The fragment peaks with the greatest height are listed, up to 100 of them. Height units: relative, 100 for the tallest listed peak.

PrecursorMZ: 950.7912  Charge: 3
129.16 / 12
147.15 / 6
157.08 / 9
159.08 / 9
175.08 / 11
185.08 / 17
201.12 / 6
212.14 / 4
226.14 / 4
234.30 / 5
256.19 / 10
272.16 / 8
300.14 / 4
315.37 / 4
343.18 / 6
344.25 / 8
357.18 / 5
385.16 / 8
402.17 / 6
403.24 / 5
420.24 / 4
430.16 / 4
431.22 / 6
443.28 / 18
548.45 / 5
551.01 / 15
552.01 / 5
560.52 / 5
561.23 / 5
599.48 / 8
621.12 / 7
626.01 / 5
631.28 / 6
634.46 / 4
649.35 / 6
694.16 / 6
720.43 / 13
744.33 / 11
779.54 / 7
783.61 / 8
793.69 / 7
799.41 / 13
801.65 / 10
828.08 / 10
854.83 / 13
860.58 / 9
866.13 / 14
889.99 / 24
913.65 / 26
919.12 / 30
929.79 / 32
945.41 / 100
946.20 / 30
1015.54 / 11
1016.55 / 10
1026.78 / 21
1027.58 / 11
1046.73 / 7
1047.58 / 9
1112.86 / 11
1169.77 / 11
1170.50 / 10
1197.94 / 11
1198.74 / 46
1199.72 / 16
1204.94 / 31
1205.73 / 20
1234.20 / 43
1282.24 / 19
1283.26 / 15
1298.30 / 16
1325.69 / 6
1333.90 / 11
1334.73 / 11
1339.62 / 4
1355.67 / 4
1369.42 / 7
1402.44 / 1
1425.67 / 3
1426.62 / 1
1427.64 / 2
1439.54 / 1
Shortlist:
1. LAAEAGNMTRPPTDASFNFDANKQQR (near certain, 99%)
Modifications: none | Theoretical neutral mass: 2849.3515 Da | Share of listed intensity explained: 19% | Bond coverage: 12 of 25 | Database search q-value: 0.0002
Fragment assignments: a2 or y1-H2O 157.08; y1 175.08; b2 185.08; b3 256.19; a4 357.18; b4 385.16; y3 431.22; y10 2+ 634.46; y6 744.33; y21 3+ 799.41; b17 2+ or y23 3+ 866.13; b10 1015.54; y19 2+ 1112.86; y20 2+ 1169.77; y21 2+ 1197.94; y23 2+ 1298.30; y24 2+ 1333.90; y25 2+ 1369.42

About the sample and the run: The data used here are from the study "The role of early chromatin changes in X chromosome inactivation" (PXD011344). Source species: Mus musculus. Recorded for this sample: strain: TX1072 female embryonic stem cell line or derived clone; material: embryonic stem cell nuclear extract; extract: anti-FLAG immunoprecipitation, on-bead digest. Digestion protease: trypsin. Mass spectrometer: Orbitrap Fusion. Fragmentation method: HCD. The fragment scans are low resolution (about ±0.5 m/z).